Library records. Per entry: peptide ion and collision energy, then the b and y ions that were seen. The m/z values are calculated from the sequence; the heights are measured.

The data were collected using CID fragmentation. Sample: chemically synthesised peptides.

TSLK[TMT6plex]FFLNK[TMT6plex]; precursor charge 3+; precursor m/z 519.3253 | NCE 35
188.642	20	y1(2+)
245.663	10	y2(2+)
302.171	60	b3
330.218	130	b4(2+)
375.739	90	y4(2+)
376.276	529	y1
403.752	270	b5(2+)
449.273	110	y5(2+)
477.287	649	b6(2+)
490.319	999	y2
533.829	250	b7(2+)
590.850	270	b8(2+)
603.403	949	y3
627.902	170	y6(2+)
659.429	140	b4
684.444	60	y7(2+)
727.960	10	y8(2+)
750.471	260	y4
806.497	100	b5
897.540	40	y5
953.566	20	b6
1066.650	10	b7

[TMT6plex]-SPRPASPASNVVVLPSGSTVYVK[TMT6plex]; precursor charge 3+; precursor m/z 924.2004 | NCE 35
376.276	80	y1
475.344	40	y2
535.308	20	y8(2+)
583.835	110	y9(2+)
597.825	100	b10(2+)
638.407	130	y3
640.377	50	y10(2+)
647.359	230	b11(2+)
667.409	10	b4
696.893	519	b12(2+)
737.476	70	y4
738.446	30	b5
746.428	999	b13(2+)
788.979	40	y13(2+)
802.970	859	b14(2+)
825.478	20	b6
838.524	40	y5
846.001	30	y14(2+)
851.496	20	b15(2+)
889.517	30	y15(2+)
895.012	70	b16(2+)
967.039	30	b18(2+)
973.562	20	y17(2+)
982.577	40	y7
1017.563	60	b19(2+)
1067.097	90	b20(2+)
1069.609	50	y8
1148.629	70	b21(2+)
1166.662	649	y9
1194.643	10	b10
1198.163	50	b22(2+)
1227.700	10	y22(2+)
1279.746	90	y10
1293.711	20	b11
1378.814	50	y11
1392.780	20	b12
1477.883	10	y12
1491.848	40	b13
1604.932	60	b14
1690.994	10	y14

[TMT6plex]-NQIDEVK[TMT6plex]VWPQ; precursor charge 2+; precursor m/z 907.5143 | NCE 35
344.213	20	b1
430.208	30	y3
443.771	10	y5(2+)
472.272	40	b2
557.827	10	y7(2+)
585.356	30	b3
643.379	180	b7(2+)
692.914	400	b8(2+)
700.383	200	b4
785.953	999	b9(2+)
829.425	90	b5
834.480	70	b10(2+)
886.535	50	y5
928.494	50	b6
985.603	30	y6
1114.646	90	y7
1229.673	40	y8
1285.752	40	b7
1342.757	20	y9
1384.820	80	b8
1570.899	60	b9

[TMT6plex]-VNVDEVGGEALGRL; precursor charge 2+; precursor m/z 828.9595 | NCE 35
329.239	70	b1
345.224	10	y3
443.282	90	b2
458.309	10	y4
529.346	110	y5
542.350	60	b3
657.377	420	b4
658.388	110	y6
715.410	30	y7
763.412	90	b13(2+)
772.431	999	y8
786.419	170	b5
871.500	140	y9
885.488	130	b6
942.509	50	b7
999.531	40	b8
1000.542	410	y10
1115.569	110	y11
1128.573	150	b9
1199.611	70	b10
1214.638	50	y12
1312.695	50	b11
1328.680	170	y13
1369.716	20	b12

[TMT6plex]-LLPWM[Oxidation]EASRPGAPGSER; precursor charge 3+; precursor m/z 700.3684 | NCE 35
343.254	333	b1
456.338	666	b2
542.778	666	y11(2+)
665.363	333	b9(2+)
673.326	999	y7
680.817	333	y13(2+)
770.379	999	y8
777.919	333	b12(2+)
822.383	666	y15(2+)
878.925	333	y16(2+)
962.993	666	b16(2+)

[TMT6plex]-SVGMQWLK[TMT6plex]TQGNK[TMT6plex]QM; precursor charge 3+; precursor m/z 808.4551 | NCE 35
317.202	206	b1
318.191	29	y3(2+)
375.212	29	y4(2+)
416.271	206	b2
467.753	29	y6(2+)
473.292	235	b3
518.276	44	y7(2+)
604.333	264	b4
635.375	279	y3
694.910	999	b8(2+)
696.905	749	y8(2+)
732.391	852	b5
745.434	778	b9(2+)
749.418	808	y4
753.447	794	y9(2+)
837.974	206	b11(2+)
846.487	587	y10(2+)
894.995	264	b12(2+)
910.516	294	y11(2+)
918.471	500	b6
934.498	308	y6
976.036	191	y12(2+)
1004.547	969	y13(2+)
1031.555	426	b7
1035.545	911	y7
1054.081	676	y14(2+)
1073.624	88	b13(2+)
1137.653	44	b14(2+)
1388.812	73	b8
1392.803	176	y8
1489.860	29	b9
1505.887	59	y9
1617.919	29	b10
1691.967	29	y10

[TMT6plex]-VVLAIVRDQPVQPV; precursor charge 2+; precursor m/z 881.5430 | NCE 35
329.239	40	b1
428.307	40	b2
539.319	20	y5
541.391	40	b3
548.358	30	b8(2+)
612.428	80	b4
660.914	30	b10(2+)
667.377	20	y6
710.448	100	b11(2+)
725.512	50	b5
774.477	999	b12(2+)
782.404	20	y7
823.004	60	b13(2+)
824.581	30	b6
938.505	30	y8
980.682	10	b7
1037.574	40	y9
1095.709	60	b8
1150.658	40	y10
1221.695	60	y11
1223.767	80	b9
1334.779	50	y12
1419.889	60	b11
1433.848	50	y13
1547.947	70	b12